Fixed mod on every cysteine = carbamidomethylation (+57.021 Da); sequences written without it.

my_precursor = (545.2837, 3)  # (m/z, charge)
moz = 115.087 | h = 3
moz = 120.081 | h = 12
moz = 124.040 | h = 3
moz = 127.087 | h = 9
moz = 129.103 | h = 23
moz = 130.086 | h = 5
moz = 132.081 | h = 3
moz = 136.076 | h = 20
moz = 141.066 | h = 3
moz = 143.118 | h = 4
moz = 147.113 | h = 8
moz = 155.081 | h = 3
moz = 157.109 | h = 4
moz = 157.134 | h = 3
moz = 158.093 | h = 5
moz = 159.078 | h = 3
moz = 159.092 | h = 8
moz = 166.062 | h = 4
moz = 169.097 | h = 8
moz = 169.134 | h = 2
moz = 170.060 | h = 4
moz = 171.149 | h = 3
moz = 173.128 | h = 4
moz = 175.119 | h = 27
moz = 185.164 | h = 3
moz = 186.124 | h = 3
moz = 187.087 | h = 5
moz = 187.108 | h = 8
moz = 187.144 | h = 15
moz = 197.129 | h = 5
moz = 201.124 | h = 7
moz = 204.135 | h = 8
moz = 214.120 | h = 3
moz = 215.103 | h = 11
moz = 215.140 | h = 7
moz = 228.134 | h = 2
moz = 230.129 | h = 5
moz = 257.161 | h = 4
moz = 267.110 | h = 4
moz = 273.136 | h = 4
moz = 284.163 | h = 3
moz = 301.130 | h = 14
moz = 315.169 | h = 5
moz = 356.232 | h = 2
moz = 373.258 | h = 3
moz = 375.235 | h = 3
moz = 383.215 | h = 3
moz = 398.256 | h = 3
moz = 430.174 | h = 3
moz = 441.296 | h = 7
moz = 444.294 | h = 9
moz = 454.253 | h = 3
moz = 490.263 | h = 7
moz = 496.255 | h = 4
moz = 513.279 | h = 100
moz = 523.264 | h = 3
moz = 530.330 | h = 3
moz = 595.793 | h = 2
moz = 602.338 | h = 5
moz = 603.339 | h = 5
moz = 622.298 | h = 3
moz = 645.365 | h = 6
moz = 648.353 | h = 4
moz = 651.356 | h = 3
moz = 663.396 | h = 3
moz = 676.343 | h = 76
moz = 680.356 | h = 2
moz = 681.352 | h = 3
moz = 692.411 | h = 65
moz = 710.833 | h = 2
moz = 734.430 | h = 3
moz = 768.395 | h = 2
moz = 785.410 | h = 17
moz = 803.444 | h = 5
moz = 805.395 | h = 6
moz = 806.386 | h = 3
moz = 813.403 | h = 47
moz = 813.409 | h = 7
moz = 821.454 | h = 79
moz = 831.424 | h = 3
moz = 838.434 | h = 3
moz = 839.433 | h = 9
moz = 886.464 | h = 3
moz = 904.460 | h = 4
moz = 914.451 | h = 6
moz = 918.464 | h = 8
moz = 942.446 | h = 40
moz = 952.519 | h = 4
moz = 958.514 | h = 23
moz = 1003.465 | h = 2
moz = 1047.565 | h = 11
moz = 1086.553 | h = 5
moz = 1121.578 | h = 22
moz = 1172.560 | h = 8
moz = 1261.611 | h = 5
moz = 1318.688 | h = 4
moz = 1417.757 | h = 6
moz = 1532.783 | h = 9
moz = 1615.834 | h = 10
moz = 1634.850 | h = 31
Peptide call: RAGLDYHEFTAVVR (confidence 99%)
Modifications: none; Chemical formula: C73H112N22O21; Error: -4.9 ppm; Matched intensity: 62%; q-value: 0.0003; From protein: tRNA (cytidine(34)-2'-O)-methyltransferase (trmL, A0ABD0BWY2); Protein's organism: Enterobacter cloacae; Measured neutral mass: 1632.829 Da
Ions assigned: 175.119 y1+, 373.258 y3+, 444.294 y4+, 692.411 y6+, 821.454 y7+, 958.514 y8+, 1121.578 y9+, 398.256 b4+, 513.279 b5+, 676.343 b6+, 813.403 b7+, 942.446 b8+, 1261.611 b11+, 157.109 y1-H2O+, 158.093 y1-NH3+, 257.161 y2-NH3+, 356.232 y3-NH3+, 803.444 y7-H2O+, 496.255 b5-NH3+, 1172.560 b10-H2O+, 622.298 b11-H2O++, 648.353 a6+, 785.410 a7+, 914.451 a8+, 267.110 int. HE, 273.136 int. YH-CO, 301.130 int. YH, 430.174 int. YHE, 120.081 imm(F), 136.076 imm(Y)

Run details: The origin of the sample is Enterobacter cloacae. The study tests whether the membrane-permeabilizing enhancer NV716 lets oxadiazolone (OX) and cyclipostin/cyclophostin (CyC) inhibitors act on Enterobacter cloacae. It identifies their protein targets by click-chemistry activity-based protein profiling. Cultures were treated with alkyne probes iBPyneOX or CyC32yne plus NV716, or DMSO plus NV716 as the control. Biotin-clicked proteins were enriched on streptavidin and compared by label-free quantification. Conditions of this sample: strain: ATCC 23355; material: cell lysate; extract: streptavidin enrichment of click-labelled proteins. The proteins underwent trypsin digestion. The mass spectrometer used for acquisition was Q Exactive Plus. Fragment peaks have been charge-reduced to 1+ wherever their charge could be determined.